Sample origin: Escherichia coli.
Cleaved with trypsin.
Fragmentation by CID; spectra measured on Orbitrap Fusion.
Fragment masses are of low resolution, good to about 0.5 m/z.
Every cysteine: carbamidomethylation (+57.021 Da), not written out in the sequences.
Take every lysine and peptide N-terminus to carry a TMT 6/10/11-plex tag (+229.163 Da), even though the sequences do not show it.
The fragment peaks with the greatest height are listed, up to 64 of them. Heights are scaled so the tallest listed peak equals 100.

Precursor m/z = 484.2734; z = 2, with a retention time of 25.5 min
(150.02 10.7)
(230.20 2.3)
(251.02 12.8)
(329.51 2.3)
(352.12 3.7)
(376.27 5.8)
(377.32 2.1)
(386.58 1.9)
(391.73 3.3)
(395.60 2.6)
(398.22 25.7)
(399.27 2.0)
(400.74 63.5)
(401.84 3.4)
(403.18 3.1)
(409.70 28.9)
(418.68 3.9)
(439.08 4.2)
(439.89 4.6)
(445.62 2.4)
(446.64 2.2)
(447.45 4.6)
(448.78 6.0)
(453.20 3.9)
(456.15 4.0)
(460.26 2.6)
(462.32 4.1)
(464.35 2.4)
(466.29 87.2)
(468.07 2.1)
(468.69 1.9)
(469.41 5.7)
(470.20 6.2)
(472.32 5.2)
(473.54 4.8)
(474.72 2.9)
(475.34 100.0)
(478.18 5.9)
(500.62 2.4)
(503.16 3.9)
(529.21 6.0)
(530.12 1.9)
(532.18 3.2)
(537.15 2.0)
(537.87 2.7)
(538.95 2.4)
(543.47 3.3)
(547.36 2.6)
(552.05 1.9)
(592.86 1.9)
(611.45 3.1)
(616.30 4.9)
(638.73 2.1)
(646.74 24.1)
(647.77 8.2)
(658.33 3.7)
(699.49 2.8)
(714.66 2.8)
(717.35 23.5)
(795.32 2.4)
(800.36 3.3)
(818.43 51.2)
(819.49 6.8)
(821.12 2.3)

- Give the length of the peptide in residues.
  Its length is 7 residues.

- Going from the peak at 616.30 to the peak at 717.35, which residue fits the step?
  Here the gap is 101.05, a match for threonine (T) with its residue mass of 101.05.

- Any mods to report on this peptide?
  No modifications to list.

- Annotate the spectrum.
  150.02 → y1
251.02 → y2
352.12 → y3
398.22 → b2-H2O
399.27 → b2-H2O M+1
439.08 → y4
475.34 → precursor-H2O²⁺
529.21 → b3
530.12 → b3 M+1
616.30 → b4
717.35 → b5
800.36 → b6-H2O
818.43 → b6
819.49 → b6 M+1

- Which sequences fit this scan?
    VSISTTM 99%

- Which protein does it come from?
  Large ribosomal subunit protein uL1 (rplA, P0A7L2), residues 212 to 218.